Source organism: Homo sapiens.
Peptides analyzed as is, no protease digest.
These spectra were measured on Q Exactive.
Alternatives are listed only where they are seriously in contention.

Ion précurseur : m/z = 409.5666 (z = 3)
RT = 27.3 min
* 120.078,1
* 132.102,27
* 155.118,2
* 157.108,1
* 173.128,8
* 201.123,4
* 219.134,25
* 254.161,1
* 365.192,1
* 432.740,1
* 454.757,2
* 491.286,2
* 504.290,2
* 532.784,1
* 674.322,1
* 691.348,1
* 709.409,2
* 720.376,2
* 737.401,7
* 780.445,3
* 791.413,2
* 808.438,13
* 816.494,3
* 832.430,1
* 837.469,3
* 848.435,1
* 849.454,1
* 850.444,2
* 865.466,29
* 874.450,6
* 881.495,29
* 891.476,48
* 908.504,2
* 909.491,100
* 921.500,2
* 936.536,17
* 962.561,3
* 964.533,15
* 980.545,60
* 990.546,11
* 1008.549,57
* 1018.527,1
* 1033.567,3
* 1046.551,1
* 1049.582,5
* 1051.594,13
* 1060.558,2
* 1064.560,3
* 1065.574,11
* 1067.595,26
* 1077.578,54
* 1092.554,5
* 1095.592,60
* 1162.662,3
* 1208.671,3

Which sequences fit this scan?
{"RPRPTEATVSL": "99%"}

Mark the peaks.
132.102: y1 | 219.134: y2 | 720.376: y7 | 254.161: b2 | 737.401: b6 | 808.438: b7 | 909.491: b8 | 1008.549: b9 | 1095.592: b10 | 201.123: y2-H2O | 791.413: b7-NH3 | 891.476: b8-H2O | 990.546: b9-H2O | 1077.578: b10-H2O | 709.409: a6 | 780.445: a7 | 881.495: a8 | 1067.595: a10

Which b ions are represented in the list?
b2, b6, b7, b8, b9 and b10.

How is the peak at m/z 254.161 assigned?
mz=254.161; ion=b2; description=the first 2 residues (RP), charge 1+

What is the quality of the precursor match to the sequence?
Error in ppm: +0.1 (calculated m/z 409.5666).